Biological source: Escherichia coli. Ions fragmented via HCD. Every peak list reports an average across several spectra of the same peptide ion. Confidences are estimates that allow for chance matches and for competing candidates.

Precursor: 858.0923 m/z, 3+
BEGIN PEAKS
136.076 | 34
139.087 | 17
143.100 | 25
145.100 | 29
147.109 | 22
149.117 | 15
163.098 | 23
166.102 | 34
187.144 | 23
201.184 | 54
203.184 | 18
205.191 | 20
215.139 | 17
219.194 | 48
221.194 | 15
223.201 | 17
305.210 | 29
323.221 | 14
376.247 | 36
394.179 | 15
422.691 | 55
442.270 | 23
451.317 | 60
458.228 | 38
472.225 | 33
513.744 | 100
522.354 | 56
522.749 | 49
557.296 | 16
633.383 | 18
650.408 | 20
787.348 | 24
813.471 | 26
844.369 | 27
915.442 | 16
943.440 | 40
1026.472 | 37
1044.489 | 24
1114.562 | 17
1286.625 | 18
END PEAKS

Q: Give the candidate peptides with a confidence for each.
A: (itraq8)-HDDDGVTIETADGEYQAK(itraq8), firm

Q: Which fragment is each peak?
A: 451.317 -> y1, 522.354 -> y2, 650.408 -> y3, 813.471 -> y4, 1114.562 -> y7, 442.270 -> b1, 557.296 -> b2, 787.348 -> b4, 394.179 -> b4++, 844.369 -> b5, 422.691 -> b5++, 943.440 -> b6, 472.225 -> b6++, 1044.489 -> b7, 522.749 -> b7++, 1286.625 -> b9, 633.383 -> y3-NH3, 1026.472 -> b7-H2O, 513.744 -> b7-H2O++, 915.442 -> a6, 187.144 -> int TI-CO, 215.139 -> int TI, 136.076 -> imm. Y, 305.210 -> cleaved tag

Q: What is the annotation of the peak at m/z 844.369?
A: mz=844.369; ion=b5; description=the first 5 residues (HDDDG), charge 1+

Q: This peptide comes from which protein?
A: N-methyl-L-tryptophan oxidase (solA, P40874), residues 177 to 194.